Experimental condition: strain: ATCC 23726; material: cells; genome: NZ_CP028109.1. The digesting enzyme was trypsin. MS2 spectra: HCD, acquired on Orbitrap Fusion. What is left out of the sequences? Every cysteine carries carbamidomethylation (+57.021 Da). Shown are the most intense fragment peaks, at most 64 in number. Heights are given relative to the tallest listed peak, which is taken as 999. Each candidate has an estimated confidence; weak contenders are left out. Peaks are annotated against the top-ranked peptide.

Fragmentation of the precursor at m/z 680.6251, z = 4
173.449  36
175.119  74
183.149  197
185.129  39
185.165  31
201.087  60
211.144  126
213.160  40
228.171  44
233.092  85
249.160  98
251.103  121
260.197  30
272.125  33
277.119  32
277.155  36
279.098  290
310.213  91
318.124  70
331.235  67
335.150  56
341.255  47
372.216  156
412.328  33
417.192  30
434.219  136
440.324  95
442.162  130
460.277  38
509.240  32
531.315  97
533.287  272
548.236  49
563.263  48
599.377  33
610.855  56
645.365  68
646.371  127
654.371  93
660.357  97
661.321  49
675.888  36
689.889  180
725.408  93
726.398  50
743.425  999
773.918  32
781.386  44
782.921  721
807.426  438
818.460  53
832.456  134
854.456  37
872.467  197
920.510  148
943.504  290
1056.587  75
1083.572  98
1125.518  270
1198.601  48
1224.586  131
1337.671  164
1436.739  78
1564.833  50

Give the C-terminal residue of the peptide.
R, arginine.

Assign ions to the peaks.
175.119 y(1) +R
335.150 y(2) +C
434.219 y(3) +V
533.287 y(4) +V
646.371 y(5) +I
743.425 y(6) +P
372.216 y(6)++
872.467 y(7) +E
943.504 y(8) +A
1056.587 y(9) +L
228.171 b(2) +KV
341.255 b(3) +I
440.324 b(4) +V
610.855 b(11)++
654.371 b(12)++ +S
689.889 b(13)++ +A
725.408 b(14)++ +A
1564.833 b(15) +D
782.921 b(15)++
832.456 b(16)++ +V
318.124 y(2)-NH3
417.192 y(3)-NH3
726.398 y(6)-NH3
854.456 y(7)-H2O
211.144 b(2)-NH3
645.365 b(12)-H2O++
773.918 b(15)-H2O++
412.328 a(4)
185.129 LA internal
185.165 VI-CO internal
201.087 AE internal
213.160 VI internal
310.213 IVP internal

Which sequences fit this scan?
KVIVPRPDISDSAADVLAEPIVVCR (confidence 0.99)
Probably co-isolated: YDYIFEAEALK [z=2] - y(2) 260.197, b(2) 279.098, y(3) 331.235, b(3) 442.162, y(4) 460.277, y(5) 531.315, y(6) 660.357, y(7) 807.426, y(8) 920.510, y(9) 1083.572, y(10) 1198.601